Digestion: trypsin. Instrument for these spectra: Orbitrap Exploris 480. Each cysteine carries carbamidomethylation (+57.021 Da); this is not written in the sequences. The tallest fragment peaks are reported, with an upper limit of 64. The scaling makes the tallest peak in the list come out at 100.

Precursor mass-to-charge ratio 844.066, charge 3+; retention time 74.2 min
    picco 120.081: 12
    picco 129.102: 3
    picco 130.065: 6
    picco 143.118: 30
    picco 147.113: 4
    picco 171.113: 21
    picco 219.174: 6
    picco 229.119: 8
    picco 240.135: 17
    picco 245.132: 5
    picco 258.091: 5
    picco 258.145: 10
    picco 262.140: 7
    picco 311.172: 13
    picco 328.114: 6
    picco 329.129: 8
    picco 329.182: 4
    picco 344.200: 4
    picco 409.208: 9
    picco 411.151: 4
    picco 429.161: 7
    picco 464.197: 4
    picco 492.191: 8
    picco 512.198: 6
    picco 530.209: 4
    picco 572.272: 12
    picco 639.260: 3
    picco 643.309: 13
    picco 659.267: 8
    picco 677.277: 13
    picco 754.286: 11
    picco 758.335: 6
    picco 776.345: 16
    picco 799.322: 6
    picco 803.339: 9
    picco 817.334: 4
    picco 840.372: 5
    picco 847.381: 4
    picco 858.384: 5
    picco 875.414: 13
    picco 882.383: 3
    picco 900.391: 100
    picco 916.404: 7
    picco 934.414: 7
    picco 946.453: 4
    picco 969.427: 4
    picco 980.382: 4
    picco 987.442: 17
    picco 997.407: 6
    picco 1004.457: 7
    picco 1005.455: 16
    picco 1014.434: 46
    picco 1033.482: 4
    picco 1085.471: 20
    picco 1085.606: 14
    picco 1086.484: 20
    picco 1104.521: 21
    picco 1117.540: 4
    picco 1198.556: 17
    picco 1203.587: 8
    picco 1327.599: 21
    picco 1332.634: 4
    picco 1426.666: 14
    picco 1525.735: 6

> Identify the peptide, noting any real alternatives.
AVSAPDDTTFVVELANPCAYFDK
Reliability: 0.99

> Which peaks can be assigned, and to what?
120.081 F immonium, 129.102 y1-18, 143.118 a2, 147.113 y1, 171.113 b2, 229.119 internal VE, 240.135 b3-18, 258.091 internal PC, 258.145 b3, 262.140 y2, 311.172 b4-18, 328.114 internal PDD, 329.129 internal PCA, 329.182 b4, 409.208 y3, 429.161 internal PDDT, 492.191 internal PCAY, 530.209 internal PDDTT, 572.272 y4, 639.260 internal PCAYF, 643.309 y5, 677.277 internal PDDTTF, 754.286 internal PCAYFD, 803.339 y6, 840.372 b9-18, 858.384 b9, 882.383 y7-18, 900.391 y7, 987.442 b10-18, 997.407 y8-17, 1005.455 b10, 1014.434 y8, 1085.471 y9, 1086.484 y9 isotope, 1104.521 b11, 1198.556 y10, 1203.587 b12, 1327.599 y11, 1332.634 b13, 1426.666 y12, 1525.735 y13

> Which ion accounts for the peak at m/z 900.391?
The ion y7 accounts for m/z 900.391: the last 7 residues (PCAYFDK), charge 1+.

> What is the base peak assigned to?
m/z 900.391 is labelled y7, which refers to the last 7 residues (PCAYFDK), charge 1+.

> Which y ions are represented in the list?
y1, y2, y3, y4, y5, y6, y7, y8, y9, y10, y11, y12 and y13.

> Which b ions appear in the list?
b2, b3, b4, b9, b10, b11, b12 and b13.